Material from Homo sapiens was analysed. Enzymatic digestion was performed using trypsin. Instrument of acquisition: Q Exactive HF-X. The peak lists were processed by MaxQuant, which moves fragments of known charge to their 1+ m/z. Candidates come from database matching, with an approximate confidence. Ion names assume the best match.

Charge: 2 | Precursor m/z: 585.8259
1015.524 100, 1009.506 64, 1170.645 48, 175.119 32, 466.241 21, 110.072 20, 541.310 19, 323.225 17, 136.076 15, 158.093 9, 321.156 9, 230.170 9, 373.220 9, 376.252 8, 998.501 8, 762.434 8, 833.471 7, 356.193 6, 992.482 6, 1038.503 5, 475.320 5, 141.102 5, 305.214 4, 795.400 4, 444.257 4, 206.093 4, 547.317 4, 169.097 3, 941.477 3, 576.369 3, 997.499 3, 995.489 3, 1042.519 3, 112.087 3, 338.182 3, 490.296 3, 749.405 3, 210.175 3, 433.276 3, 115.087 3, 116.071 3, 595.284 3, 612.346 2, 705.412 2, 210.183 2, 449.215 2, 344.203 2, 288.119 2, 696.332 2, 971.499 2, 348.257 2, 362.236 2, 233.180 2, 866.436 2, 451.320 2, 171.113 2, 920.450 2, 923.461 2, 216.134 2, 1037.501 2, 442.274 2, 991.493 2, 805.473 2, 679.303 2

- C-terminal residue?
  Arginine (R).

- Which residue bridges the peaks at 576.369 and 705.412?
  The gap is 129.043, which matches glutamate (E), residue mass 129.043.

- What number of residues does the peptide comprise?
  It contains 8 residues.

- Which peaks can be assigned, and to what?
  y1 +R: 175.119
y2 +Y: 338.182
y4 +GA: 466.241
y5 +E: 595.284
y6 +T: 696.332
y7 +V: 795.400
b1 +(+304.21)-A: 376.252
b2 +V: 475.320
b3 +T: 576.369
b4 +E: 705.412
b5 +G: 762.434
b6 +A: 833.471
y1-17: 158.093
y2-17: 321.156
y4-17: 449.215
y6-17: 679.303
a1: 348.257
a6: 805.473
p: 1170.645
TEG internal: 288.119
immonium R-17: 112.087
immonium Y: 136.076
tag ion: 305.214

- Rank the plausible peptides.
  (+304.21)-AVTEGAYR
ID confidence: 0.99

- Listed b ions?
  b1, b2, b3, b4, b5 and b6.

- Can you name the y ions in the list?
  y1, y2, y4, y5, y6 and y7.

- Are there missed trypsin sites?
  None were missed.

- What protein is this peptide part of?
  Myosin-14 (MYH14, Q7Z406), residues 176 to 183.